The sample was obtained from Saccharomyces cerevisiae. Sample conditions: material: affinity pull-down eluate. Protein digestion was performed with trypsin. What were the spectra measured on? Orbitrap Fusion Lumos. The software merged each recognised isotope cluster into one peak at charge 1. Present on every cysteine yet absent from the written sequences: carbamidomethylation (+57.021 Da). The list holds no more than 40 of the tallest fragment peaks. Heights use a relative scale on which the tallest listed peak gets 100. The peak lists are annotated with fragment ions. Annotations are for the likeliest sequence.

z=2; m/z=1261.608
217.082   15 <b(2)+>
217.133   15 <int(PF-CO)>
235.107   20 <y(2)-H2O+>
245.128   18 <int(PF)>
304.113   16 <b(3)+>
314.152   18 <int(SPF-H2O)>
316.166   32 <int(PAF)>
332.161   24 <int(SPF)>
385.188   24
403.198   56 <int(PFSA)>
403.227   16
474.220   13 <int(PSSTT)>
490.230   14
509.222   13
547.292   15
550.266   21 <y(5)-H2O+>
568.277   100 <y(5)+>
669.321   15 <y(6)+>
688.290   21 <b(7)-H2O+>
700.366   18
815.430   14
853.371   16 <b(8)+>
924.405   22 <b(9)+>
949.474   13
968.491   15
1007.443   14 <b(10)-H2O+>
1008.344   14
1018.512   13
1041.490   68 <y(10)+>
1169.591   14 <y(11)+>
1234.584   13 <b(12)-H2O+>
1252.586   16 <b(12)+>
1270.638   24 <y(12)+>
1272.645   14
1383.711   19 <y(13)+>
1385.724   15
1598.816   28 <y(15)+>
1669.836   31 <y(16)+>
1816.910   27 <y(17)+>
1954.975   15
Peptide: SESPFSAFATNITKPSSTTPAFSF (confidence 0.90)
PTMs: none | Elemental formula: C115H168N26O38 | Calculated mass: 2521.2013 Da | Share of listed intensity explained: 76% | Bonds covered: 11 of 23 | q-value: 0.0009 | From protein: Nucleoporin NUP159 (NUP159, P40477) | Measured neutral mass: 2521.201 Da | Peptide ends: one end was not made by the enzyme